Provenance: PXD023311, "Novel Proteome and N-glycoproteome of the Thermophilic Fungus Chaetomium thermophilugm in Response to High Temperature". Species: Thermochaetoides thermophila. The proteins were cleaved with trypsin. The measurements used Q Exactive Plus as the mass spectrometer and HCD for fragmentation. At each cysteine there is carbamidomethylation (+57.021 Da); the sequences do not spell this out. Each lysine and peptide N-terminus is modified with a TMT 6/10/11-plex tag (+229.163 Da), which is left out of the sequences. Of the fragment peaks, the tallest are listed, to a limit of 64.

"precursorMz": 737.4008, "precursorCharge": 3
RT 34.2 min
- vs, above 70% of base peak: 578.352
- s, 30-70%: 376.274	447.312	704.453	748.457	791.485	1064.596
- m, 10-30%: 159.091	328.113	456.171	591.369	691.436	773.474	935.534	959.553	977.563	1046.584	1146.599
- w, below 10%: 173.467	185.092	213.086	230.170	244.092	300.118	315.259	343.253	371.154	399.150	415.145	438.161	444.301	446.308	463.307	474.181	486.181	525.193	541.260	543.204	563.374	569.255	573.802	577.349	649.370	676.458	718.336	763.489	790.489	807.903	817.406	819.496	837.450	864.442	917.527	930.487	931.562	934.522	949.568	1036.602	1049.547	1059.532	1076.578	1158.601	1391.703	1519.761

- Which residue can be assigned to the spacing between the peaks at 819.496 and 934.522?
  Gap 115.026: aspartate (D), residue mass 115.027.

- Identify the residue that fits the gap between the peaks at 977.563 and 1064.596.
  The step is 87.033; serine (S) has residue mass 87.032 and matches it.

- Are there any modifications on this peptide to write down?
  No modification to report.

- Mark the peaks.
  159.091: Imm-W; 185.092: int SP; 213.086: int PD; 230.170: tag ion; 244.092: int DAG; 300.118: int SPD; 315.259: a1; 328.113: int PDD; 343.253: b1; 376.274: y1; 399.150: int PDDA; 415.145: int SPDD; 444.301: b2; 447.312: y2; 456.171: int PDDAG; 563.374: a3; 569.255: int PDDAGI; 573.802: y9²⁺; 578.352: y3; 591.369: b3; 676.458: a4; 691.436: y4; 704.453: b4; 748.457: y5; 763.489: a5; 773.474: b5-H2O; 791.485: b5; 819.496: y6; 934.522: y7; 949.568: a6; 959.553: b6-H2O; 977.563: b6; 1036.602: a7; 1046.584: b7-H2O; 1049.547: y8; 1064.596: b7; 1146.599: y9; 1391.703: b10; 1519.761: b12

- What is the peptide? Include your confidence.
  {"ITFLSWSPDDAGIMAK": "near certain"}

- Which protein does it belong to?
  Cofilin (CTHT_0006070, G0RYB2, Chaetomium thermophilum), residues 95 to 110.

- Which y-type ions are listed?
  y1, y2, y3, y4, y5, y6, y7, y8 and y9.